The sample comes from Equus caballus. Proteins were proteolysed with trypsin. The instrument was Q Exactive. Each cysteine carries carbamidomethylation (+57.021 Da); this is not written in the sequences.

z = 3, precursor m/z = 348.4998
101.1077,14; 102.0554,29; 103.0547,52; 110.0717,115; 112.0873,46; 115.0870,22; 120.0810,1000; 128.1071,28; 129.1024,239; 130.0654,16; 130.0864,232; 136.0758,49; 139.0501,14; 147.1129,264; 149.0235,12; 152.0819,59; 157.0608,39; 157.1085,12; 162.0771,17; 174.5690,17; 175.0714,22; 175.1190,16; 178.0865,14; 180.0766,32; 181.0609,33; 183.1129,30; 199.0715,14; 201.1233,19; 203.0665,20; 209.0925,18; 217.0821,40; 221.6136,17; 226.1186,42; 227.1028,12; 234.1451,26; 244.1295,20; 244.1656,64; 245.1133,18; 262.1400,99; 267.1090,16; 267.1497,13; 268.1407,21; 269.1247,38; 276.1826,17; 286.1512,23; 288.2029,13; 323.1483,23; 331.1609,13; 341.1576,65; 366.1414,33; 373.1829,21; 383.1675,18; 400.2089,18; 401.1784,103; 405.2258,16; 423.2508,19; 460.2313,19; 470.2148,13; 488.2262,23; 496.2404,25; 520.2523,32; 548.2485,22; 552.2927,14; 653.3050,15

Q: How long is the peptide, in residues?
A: 8 residues.

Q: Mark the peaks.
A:
* 147.1129 = y1
* 262.1400 = y2
* 496.2404 = y4
* 400.2089 = y6++
* 401.1784 = b3
* 548.2485 = b4
* 129.1024 = y1-H2O
* 130.0864 = y1-NH3
* 244.1295 = y2-H2O
* 245.1133 = y2-NH3
* 331.1609 = y3-H2O
* 383.1675 = b3-H2O
* 217.0821 = a2
* 373.1829 = a3
* 520.2523 = a4
* 175.0714 = int. SD-CO
* 203.0665 = int. SD
* 268.1407 = int. ER-H2O
* 286.1512 = int. ER
* 101.1077 = imm. K
* 102.0554 = imm. E
* 112.0873 = imm. R-NH3
* 120.0810 = imm. F

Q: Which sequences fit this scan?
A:
- DERFFSDK	99%

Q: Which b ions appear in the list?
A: b3 and b4.